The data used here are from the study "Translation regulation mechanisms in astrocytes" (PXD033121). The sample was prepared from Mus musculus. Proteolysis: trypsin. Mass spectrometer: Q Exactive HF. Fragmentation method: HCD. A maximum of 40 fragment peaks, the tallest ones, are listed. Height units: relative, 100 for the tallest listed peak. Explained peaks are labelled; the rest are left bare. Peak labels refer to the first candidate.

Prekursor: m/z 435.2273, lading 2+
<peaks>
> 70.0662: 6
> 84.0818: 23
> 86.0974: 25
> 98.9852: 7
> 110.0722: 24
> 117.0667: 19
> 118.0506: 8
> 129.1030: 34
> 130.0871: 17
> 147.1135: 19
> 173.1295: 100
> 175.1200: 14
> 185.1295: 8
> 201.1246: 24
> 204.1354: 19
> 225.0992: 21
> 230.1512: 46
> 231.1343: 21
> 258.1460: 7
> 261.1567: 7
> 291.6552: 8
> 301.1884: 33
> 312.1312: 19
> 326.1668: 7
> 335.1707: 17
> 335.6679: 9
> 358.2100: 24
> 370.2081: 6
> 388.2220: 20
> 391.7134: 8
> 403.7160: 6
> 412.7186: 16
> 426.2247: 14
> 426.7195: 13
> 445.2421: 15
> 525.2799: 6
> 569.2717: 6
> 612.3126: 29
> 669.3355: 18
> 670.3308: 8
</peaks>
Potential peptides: unknown
Observed mass: 868.440 Da